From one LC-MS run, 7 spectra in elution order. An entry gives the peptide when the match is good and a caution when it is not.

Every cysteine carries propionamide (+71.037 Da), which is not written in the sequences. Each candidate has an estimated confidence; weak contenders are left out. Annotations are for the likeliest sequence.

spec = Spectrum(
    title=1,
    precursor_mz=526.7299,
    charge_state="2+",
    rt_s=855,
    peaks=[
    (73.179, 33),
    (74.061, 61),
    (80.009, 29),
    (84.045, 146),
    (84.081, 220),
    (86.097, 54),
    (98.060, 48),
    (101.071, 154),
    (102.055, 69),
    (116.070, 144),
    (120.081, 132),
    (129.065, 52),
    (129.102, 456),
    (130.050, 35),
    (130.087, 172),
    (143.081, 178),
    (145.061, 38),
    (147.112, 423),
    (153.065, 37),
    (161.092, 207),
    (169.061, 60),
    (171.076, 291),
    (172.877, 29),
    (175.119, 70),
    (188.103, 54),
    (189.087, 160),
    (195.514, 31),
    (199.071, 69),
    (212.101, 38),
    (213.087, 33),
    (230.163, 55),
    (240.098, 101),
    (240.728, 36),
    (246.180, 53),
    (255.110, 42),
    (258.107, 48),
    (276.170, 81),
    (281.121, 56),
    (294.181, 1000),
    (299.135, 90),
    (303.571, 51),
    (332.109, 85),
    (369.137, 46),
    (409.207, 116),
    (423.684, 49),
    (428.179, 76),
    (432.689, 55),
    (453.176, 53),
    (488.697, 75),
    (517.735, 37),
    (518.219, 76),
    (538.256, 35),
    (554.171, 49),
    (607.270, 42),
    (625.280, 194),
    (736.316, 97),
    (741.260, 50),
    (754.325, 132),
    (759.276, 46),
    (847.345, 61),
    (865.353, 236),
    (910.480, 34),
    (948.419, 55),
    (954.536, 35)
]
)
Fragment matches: 147.112 = y(1) +K | 294.181 = y(2) +F | 409.207 = y(3) +D | 538.256 = y(4) +E | 625.280 = y(5) +S | 754.325 = y(6) +E | 171.076 = b(2) +ST(-h2o) | 299.135 = b(3) +Q | 428.179 = b(4) +E | 759.276 = b(7) +SED | 129.102 = y(1)-H2O | 130.087 = y(1)-NH3 | 276.170 = y(2)-H2O | 607.270 = y(5)-H2O | 736.316 = y(6)-H2O | 865.353 = y(7)-NH3 | 432.689 = y(7)-H2O(2+) | 153.065 = b(2)-H2O | 281.121 = b(3)-H2O | 741.260 = b(7)-H2O | 143.081 = a(2) | 518.219 = precursor-NH3(2+) | 212.101 = internal T(-h2o)Q | 240.098 = internal QE-H2O | 258.107 = internal QE | 332.109 = internal SED | 84.045 = immonium E-H2O | 84.081 = immonium K-NH3 | 101.071 = immonium Q | 102.055 = immonium E | 120.081 = immonium F
Peptide: ST(-h2o)QESEDFK 60%; alternatively S(-h2o)TQESEDFK 25%; alternatively anything else 15%

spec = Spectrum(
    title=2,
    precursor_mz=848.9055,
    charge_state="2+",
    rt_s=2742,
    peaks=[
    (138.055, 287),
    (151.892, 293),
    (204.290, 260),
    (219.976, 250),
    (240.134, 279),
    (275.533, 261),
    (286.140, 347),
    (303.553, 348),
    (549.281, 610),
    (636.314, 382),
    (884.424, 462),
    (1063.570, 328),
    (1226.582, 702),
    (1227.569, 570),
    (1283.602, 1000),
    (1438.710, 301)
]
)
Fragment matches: 549.281 = y(4) | 636.314 = y(5) +S | 884.424 = y(7) +FT | 1226.582 = y(11) | 1283.602 = y(12) +G | 286.140 = b(3) +GDL | 1227.569 = b(13)-H2O
Peptide: GDLQGPSGTFTSPNYR 90%
Mass error: +6.6 ppm; Explained intensity: 61%; Termini: one end was not made by the enzyme; Order not shown by the fragments: G1-L3, P6-T9, F10-T11, P13-R16

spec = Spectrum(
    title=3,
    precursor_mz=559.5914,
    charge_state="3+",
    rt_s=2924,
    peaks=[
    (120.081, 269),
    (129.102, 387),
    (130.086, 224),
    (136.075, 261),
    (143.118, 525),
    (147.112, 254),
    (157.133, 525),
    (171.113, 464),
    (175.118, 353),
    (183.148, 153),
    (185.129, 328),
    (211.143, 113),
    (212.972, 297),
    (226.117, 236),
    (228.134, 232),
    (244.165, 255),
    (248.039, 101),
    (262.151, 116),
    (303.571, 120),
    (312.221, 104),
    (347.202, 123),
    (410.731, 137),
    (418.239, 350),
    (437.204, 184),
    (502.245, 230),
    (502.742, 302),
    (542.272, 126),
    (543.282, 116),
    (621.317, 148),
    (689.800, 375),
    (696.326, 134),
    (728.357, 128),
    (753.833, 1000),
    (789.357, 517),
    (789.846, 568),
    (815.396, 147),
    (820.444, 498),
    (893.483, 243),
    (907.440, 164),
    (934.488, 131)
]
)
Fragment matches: 175.118 = y(1) +R | 262.151 = y(2) +S | 418.239 = y(4) +GV | 696.326 = y(6) +YD | 689.800 = y(14)(2+) | 753.833 = y(16)(2+) +GA | 789.357 = y(17)(2+) +A | 171.113 = b(2) +VA | 228.134 = b(3) +G | 143.118 = a(2) | 120.081 = immonium F | 136.075 = immonium Y
Peptide: VAGAGAVGFGGDYDGVSR + a sodium ion in place of a proton (+21.982 Da) (site open) 40%; alternatively anything else 60%

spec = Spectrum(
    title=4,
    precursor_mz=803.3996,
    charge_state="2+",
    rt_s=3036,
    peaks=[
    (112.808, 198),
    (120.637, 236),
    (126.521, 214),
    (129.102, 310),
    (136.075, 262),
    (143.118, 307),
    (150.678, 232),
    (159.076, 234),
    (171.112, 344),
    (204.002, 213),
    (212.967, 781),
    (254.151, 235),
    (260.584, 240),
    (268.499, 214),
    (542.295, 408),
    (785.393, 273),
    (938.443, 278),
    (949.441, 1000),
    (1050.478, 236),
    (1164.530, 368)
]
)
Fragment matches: 542.295 = y(5) | 949.441 = y(8) +PFM(diox) | 1050.478 = y(9) +T | 1164.530 = y(10) +N | 171.112 = b(2) +AV | 129.102 = y(1)-H2O | 143.118 = a(2) | 159.076 = internal AS
Peptide: AVASLNTPFM(diox)PSNPK 40%; alternatively anything else 60%

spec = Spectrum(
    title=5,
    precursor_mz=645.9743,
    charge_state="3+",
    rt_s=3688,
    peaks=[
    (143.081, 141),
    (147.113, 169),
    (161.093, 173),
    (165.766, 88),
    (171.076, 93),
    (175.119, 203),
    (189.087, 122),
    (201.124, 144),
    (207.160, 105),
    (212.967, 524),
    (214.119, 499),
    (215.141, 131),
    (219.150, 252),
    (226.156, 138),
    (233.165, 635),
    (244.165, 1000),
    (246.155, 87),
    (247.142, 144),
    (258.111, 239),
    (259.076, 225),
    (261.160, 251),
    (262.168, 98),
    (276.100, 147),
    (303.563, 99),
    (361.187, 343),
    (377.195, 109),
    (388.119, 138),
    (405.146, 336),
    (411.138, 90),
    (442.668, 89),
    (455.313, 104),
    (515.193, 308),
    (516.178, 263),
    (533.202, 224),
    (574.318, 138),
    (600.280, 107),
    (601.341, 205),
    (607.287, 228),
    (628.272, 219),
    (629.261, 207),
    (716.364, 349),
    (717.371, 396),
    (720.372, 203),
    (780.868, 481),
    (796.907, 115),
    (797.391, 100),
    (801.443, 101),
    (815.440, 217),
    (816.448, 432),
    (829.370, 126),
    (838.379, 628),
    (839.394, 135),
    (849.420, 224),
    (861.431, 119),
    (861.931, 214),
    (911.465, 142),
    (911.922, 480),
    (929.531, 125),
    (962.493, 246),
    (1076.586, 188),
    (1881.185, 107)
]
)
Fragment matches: 175.119 = y(1) +R | 246.155 = y(2) +A | 377.195 = y(3) +M | 607.287 = y(5) +TE | 720.372 = y(6) +L | 849.420 = y(7) +E | 962.493 = y(8) +L | 574.318 = y(10)(2+) +GK | 780.868 = y(14)(2+) | 838.379 = y(15)(2+) +D | 911.922 = y(16)(2+) +F | 261.160 = b(2) +LF | 829.370 = y(15)-H2O(2+) | 233.165 = a(2)
Peptide: LFDSN(-nh3)NDGKLELTEMAR 35%; alternatively LFDSNN(-nh3)DGKLELTEMAR 35%; alternatively anything else 30%

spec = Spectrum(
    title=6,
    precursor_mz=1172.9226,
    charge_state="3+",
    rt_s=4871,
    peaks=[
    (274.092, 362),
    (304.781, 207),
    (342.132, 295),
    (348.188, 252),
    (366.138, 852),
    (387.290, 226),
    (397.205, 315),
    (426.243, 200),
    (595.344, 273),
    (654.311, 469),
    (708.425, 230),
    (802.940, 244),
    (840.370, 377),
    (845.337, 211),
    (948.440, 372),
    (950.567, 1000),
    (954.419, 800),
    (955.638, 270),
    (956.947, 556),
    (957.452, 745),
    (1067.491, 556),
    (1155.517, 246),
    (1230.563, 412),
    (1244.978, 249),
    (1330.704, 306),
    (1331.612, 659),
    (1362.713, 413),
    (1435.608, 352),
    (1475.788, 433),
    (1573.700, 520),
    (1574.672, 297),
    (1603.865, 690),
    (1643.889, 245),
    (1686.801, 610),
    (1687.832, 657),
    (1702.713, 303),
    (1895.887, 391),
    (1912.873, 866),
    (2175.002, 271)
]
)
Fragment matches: 348.188 = y(3) +NSK | 840.370 = y(7) | 954.419 = y(8) +N | 1067.491 = y(9) +L | 1230.563 = y(10) +Y | 1331.612 = y(11) +T | 1573.700 = y(13) +NQ | 1912.873 = y(16) +PLE | 956.947 = y(16)(2+) | 950.567 = b(9) | 1362.713 = b(13) | 1475.788 = b(14) +L | 1603.865 = b(15) +Q | 1895.887 = y(16)-NH3 | 948.440 = y(16)-NH3(2+) | 342.132 = internal PED | 397.205 = internal PGLE | 595.344 = internal PGLEVV | 654.311 = internal PEDALQ | 957.452 = y(16)(2+) 13C
Peptide: NKPGLEVVLPEDALQPLENQTYLNSFEENSK with an M+1 precursor 90%
Explained intensity: 62%; Order not shown by the fragments: N1-L9, P10-A13, P16-E18, N19-Q20, S25-E28, N29-K31

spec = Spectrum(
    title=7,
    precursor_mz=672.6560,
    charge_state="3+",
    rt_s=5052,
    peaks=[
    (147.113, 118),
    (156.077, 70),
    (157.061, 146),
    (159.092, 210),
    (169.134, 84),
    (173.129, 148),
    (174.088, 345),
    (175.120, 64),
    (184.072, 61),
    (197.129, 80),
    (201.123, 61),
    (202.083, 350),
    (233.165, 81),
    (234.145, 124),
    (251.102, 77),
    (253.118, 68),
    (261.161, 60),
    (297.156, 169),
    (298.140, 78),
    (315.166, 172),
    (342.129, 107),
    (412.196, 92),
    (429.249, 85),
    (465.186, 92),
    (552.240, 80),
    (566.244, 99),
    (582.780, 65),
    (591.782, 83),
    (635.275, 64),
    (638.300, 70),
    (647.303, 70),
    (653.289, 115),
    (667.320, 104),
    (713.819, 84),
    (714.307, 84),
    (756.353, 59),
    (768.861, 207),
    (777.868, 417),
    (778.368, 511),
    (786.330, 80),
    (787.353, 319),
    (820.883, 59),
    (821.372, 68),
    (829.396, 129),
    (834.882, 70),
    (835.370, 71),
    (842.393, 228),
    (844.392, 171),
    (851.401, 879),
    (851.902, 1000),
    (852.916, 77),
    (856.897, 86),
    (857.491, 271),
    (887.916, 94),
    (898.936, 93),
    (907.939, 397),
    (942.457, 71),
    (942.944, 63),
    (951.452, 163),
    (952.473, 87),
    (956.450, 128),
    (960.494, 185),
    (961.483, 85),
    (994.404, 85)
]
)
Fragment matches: 147.113 = y(1) +K | 234.145 = y(2) +S | 857.491 = y(7) | 429.249 = y(7)(2+) | 777.868 = y(13)(2+) | 851.401 = y(14)(2+) +F | 907.939 = y(15)(2+) +L | 202.083 = b(2) +NS | 315.166 = b(3) +L | 647.303 = y(10)-H2O(2+) | 768.861 = y(13)-H2O(2+) | 842.393 = y(14)-H2O(2+) | 898.936 = y(15)-H2O(2+) | 942.457 = y(16)-H2O(2+) | 942.944 = y(16)-NH3(2+) | 184.072 = b(2)-H2O | 297.156 = b(3)-H2O | 298.140 = b(3)-NH3 | 174.088 = a(2) | 173.129 = internal SL-CO | 201.123 = internal SL | 233.165 = internal LF-CO | 261.161 = internal LF | 412.196 = internal PWQ | 159.092 = immonium W | 778.368 = y(13)(2+) 13C | 851.902 = y(14)(2+) 13C
Peptide: NSLFGSVETWPWQVLSK with a calcium ion in place of two protons (+37.947 Da); the site is not settled 40%; alternatively anything else 60%

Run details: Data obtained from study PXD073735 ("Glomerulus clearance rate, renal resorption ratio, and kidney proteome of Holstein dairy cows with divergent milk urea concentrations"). Source species: Bos taurus. Conditions of this sample: strain: German Holstein; material: kidney cortex and medulla; medium: total mixed ration, 15% crude protein. The digest was prepared with trypsin. The data come from Q Exactive HF.